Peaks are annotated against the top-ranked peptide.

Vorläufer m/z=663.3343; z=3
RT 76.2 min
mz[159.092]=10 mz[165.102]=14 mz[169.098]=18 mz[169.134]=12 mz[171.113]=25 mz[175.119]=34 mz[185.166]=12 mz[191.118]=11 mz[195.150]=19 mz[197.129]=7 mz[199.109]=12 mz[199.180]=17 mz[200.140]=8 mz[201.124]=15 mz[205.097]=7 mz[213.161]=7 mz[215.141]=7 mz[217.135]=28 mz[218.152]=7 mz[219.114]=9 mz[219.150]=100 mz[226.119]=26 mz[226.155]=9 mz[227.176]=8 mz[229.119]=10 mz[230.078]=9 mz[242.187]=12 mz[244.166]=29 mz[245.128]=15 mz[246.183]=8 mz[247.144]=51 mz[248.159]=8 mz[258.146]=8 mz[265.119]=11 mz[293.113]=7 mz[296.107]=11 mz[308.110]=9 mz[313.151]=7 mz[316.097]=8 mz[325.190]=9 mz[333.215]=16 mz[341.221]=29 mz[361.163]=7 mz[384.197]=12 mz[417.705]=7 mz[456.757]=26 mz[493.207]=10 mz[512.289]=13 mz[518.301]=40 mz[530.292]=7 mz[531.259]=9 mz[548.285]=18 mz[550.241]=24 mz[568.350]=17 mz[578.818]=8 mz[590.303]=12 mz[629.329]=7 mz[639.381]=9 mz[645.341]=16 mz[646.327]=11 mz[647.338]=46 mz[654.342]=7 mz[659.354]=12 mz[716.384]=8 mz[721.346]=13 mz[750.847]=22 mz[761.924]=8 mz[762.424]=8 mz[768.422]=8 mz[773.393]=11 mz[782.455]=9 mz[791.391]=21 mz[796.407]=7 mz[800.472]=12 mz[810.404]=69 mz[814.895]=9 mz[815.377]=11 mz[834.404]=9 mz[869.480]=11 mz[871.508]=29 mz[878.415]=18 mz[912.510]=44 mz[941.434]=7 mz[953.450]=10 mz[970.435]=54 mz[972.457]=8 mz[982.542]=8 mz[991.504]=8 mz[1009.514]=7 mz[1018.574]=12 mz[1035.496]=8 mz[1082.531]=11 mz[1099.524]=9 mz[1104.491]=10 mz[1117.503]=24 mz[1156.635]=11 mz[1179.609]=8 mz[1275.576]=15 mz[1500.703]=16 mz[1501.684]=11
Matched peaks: y2 at 246.18; y3 at 333.22; y5 at 518.30; y6 at 647.34; y7 at 810.40; y8 at 970.44; y9 at 1117.50; y11 at 1275.58; y13^2 at 750.85; y14^2 at 814.90; b2 at 247.14; b7 at 800.47; b8 at 871.51; b9 at 1018.57; y6-H2O at 629.33; b5-NH3 at 568.35; b7-H2O at 782.46; a2 at 219.15; int. PQS at 313.15; int. PQSAF at 531.26
Proposed peptides: {"FVIKPQSAFC(cam)YEGQSVK": "99%"}
Mods: carbamidomethylation on C10; Elemental formula: C91H138N22O26S; Theoretical neutral mass: 1986.9873 Da; Precursor error: -3.1 ppm; Observed mass: 1986.981 Da; Order taken from the database: F1-V2, P5-Q6, G13-Q14, V16-K17

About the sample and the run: The sample originates from Bombyx mori. Experimental condition: material: whole animal; time: pupa, day 3 post-pupation; stage: pupa. Protease used: trypsin. Tandem mass spectra were obtained on Orbitrap Exploris 480 by means of HCD fragmentation.